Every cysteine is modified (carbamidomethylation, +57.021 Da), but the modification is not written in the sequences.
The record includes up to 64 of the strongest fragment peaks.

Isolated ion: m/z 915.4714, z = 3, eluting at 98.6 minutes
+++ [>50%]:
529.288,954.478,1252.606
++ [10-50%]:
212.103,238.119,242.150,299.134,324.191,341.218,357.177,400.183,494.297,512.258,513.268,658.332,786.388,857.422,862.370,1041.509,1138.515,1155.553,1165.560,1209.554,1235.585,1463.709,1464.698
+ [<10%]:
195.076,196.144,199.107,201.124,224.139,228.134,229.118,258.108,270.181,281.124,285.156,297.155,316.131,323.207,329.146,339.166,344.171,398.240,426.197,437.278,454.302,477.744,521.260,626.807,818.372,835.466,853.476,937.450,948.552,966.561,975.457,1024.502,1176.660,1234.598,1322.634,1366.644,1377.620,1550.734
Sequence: QIVLGVQDLLDSPNPNSPAQEPAWR - firm
Calculated mass: 2743.3929 Da | Source protein: SUMO-conjugating enzyme UBC9 (UBC9, P50623) | Residues: 111-135 | Precursor neutral mass: 2743.392 Da
Ions assigned:
201.124,int(DL-CO)
212.103,int(PN)
224.139,b2-H2O
228.134,int(VQ)
229.118,int(DL)
242.150,b2
258.108,int(QE)
270.181,int(VLG)
281.124,int(SPN-H2O)
285.156,int(GVQ)
297.155,int(PAQ)
299.134,int(SPN)
323.207,b3-H2O
324.191,b3-NH3
329.146,int(AQE)
341.218,b3
344.171,y2-NH3
357.177,int(QDL)
398.240,int(LGVQ)
400.183,int(GVQD)
426.197,int(PAQE)
437.278,b4-NH3
454.302,b4
477.744,y8^2
494.297,b5-NH3
512.258,y4-NH3
521.260,y9^2
529.288,y4
626.807,y11^2
658.332,y5
786.388,y6
835.466,b8-H2O
853.476,b8
857.422,y7
937.450,y8-NH3
948.552,b9-H2O
954.478,y8
966.561,b9
1041.509,y9
1155.553,y10
1176.660,b11-H2O
1234.598,y11-H2O
1235.585,y11-NH3
1252.606,y11
1366.644,y12
1463.709,y13
1550.734,y14

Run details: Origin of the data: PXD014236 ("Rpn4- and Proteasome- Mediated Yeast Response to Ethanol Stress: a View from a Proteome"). Source organism: Saccharomyces cerevisiae. The sample: medium: YPD. Digestion enzyme: trypsin. MS instrument: Q Exactive HF.